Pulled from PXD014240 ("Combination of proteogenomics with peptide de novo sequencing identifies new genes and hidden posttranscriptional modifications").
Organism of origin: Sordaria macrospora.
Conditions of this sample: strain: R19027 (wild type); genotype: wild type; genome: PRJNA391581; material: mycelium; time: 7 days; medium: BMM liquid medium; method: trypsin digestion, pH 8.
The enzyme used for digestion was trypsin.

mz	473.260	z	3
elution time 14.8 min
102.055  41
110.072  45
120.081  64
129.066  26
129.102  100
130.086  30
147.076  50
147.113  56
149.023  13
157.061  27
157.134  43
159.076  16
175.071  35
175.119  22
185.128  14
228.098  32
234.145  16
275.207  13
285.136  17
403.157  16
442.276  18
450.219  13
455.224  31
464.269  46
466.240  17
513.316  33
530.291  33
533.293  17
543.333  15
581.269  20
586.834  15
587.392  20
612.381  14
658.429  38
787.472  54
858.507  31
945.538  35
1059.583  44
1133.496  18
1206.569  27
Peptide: SSAINSAEAAQLKK
Match probability: 99%
Other candidates: none close
Formula: C59H104N18O22; Intensity explained: 66%; Bonds covered: 10 of 13; Species: Sordaria macrospora; Cleavage: one end was not made by the enzyme; Residues whose order the peaks leave open: A10-L12
Peak identities:
102.055: Imm-E
129.102: y1-H2O
130.086: y1-NH3
147.076: a2
147.113: y1
157.061: b2-H2O
157.134: AI-CO internal
159.076: SA internal
175.071: b2
185.128: AI internal
228.098: b3-H2O
275.207: y2
455.224: b5-H2O
464.269: y9-H2O²⁺
530.291: y10²⁺
586.834: y11²⁺
587.392: y5
658.429: y6
787.472: y7
858.507: y8
945.538: y9
1059.583: y10